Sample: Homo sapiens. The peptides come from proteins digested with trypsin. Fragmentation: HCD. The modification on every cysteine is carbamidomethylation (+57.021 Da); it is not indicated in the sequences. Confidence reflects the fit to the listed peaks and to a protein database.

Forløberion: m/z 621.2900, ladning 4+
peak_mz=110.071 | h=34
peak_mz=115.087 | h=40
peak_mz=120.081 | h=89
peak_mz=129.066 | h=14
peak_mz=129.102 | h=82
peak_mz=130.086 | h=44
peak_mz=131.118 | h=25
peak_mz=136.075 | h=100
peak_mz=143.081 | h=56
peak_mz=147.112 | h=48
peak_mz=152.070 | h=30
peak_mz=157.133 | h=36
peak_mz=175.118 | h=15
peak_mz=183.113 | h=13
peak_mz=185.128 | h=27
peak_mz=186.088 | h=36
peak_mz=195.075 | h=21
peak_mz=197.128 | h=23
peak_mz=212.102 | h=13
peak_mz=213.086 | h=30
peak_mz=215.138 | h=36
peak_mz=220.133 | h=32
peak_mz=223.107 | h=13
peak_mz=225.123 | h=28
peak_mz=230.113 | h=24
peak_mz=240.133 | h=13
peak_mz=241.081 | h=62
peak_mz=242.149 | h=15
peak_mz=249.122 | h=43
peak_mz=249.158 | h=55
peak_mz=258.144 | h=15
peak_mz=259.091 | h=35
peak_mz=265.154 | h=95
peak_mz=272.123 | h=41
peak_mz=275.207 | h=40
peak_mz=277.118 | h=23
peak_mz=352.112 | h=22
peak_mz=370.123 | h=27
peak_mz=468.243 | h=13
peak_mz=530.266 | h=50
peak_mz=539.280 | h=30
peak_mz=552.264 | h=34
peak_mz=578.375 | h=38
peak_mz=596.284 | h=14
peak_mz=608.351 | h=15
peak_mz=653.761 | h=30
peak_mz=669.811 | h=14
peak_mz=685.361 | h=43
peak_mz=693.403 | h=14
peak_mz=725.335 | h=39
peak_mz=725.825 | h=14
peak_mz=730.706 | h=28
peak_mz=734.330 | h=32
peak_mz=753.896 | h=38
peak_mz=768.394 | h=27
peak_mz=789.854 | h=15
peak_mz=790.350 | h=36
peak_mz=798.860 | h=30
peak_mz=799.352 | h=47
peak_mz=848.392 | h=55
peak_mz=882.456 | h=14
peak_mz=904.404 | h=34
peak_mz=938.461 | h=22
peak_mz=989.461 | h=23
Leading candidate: AAELTATQ(+0.98)VEEEEEEEDFRKK (highly likely, 85%); or AAELTATQVEEEEEEEDFRKK with an M+1 precursor (less likely, 15%)
A deamidated peptide is hard to tell from a heavier isotope of the unmodified one.
Mods: deamidation on Q8; Molecular formula: C104H164N26O44; Precursor error: -3.5 ppm; Matched intensity: 33%; Bond coverage: 10 of 20; From protein: WD repeat and HMG-box DNA-binding protein 1 (WDHD1, O75717); Residues: 820-840; Stretches of unproven order: L4-Q8, F18-R19
What each peak is for the first candidate: 120.081 = immonium F, 129.102 = y1-H2O, 143.081 = b2, 848.392 = y13^2, 147.112 = y1, 130.086 = y1-NH3, 272.123 = b3, 115.087 = a2, 275.207 = y2, 578.375 = y4, 734.330 = y11^2, 798.860 = y12^2, 539.280 = b6-H2O, 789.854 = y12-H2O^2, 596.284 = y9-H2O^2, 693.403 = y5, 725.825 = y11-NH3^2, 669.811 = y10^2, 468.243 = b5-H2O